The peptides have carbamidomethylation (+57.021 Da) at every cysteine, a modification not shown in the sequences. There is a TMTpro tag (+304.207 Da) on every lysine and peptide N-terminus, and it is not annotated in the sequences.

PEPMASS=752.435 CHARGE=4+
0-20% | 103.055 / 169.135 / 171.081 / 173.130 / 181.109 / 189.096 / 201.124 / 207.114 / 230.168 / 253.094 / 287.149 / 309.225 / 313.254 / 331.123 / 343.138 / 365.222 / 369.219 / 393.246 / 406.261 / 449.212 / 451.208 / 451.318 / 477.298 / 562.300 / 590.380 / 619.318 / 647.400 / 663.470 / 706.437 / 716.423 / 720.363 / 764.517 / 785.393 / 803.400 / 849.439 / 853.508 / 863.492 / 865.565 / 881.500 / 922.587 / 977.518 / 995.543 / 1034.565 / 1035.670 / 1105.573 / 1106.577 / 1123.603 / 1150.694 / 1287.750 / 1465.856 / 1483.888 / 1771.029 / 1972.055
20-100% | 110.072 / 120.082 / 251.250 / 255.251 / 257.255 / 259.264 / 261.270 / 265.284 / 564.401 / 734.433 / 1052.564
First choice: TAIGSFNGALSTVPVHDLGTTVIK
Confidence: 99%
Not ruled out: none found
Mods: only the fixed ones; Formula: C123[13C]14H226N30[15N]4O40; Calculated mass: 3005.7047 Da; Explained intensity: 47%; Bonds covered: 19 of 23; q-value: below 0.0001; Residues whose order the peaks leave open: S11-V15
Peak annotations: 120.08 (imm. F), 110.07 (imm. H), 1052.56 (b8), 734.43 (b5), 564.40 (y2), 590.38 (b3), 647.40 (b4), 716.42 (b5-H2O), 451.32 (y1), 253.09 (internal-HD), 477.30 (b2), 1287.75 (y9), 881.50 (b6), 922.59 (y6), 201.12 (internal-LS), 863.49 (b6-H2O), 764.52 (y4), 1771.03 (y14), 663.47 (y3), 449.21 (internal-PVHD), 995.54 (b7), 1035.67 (y7), 562.30 (internal-PVHDL), 1123.60 (b9), 706.44 (a5), 1106.58 (b9-NH3), 1465.86 (y11-H2O), 1150.69 (y8), 406.26 (b1), 865.57 (y5), 1972.06 (b17), 853.51 (a6), 619.32 (internal-PVHDLG)

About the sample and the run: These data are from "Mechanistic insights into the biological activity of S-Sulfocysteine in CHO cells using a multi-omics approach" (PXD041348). The sample was prepared from Cricetulus griseus. Conditions of this sample: run type: fraction series; strain: CHO-K1 GS; material: cells; extract: tryptic peptides, high pH reversed-phase fraction; fraction: fraction 4. Proteins were subjected to digestion with trypsin. The data come from timsTOF Pro.